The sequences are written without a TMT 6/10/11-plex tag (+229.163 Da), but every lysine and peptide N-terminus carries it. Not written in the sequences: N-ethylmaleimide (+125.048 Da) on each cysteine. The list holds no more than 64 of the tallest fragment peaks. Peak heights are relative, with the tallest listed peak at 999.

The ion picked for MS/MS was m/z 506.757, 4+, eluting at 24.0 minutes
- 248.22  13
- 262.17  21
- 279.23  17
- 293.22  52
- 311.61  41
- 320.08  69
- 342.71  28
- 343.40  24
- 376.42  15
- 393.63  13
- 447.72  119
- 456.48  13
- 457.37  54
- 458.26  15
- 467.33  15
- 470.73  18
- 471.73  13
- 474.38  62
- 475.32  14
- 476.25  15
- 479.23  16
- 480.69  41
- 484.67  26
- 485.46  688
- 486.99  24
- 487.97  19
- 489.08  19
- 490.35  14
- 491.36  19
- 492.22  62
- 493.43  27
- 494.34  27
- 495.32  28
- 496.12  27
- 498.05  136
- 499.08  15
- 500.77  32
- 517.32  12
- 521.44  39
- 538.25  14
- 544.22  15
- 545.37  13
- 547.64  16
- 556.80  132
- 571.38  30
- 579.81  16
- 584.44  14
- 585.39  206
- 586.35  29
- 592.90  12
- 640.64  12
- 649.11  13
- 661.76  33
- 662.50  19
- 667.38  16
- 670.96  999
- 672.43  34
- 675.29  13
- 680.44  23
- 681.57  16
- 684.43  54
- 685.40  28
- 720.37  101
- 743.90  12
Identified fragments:
262.17 → y2 +SR
556.80 → y9++
670.96 → y10++ +C
447.72 → y10+++
720.37 → y11++ +V
343.40 → b1 +L
457.37 → b2 +N
585.39 → b3 +Q
684.43 → b4 +V
458.26 → b2 M+1
586.35 → b3 M+1
685.40 → b4 M+1
Top hit: LNQVCATHQHFESR, probability 0.99
Modified residues: only the fixed ones | Formula: C84[13C]4H135N26[15N]O26S | Calculated mass: 2022.9897 Da | Explained intensity: 47% | Cleavages seen: 6 of 13 | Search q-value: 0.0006 | From protein: Unconventional myosin-Ib (Myo1b, P46735) | Location: 479-492 | Order taken from the database: A6-E12, S13-R14

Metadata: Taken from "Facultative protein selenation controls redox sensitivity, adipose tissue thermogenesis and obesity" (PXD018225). The sample was taken from Mus musculus. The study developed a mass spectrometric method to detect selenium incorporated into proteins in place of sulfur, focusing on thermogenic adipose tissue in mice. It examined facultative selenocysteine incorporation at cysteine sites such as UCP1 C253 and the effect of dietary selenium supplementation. Proteins were subjected to digestion with trypsin. MS2 spectra: CID, acquired on LTQ Orbitrap Velos. MS2 resolution: low (0.5 m/z tolerance).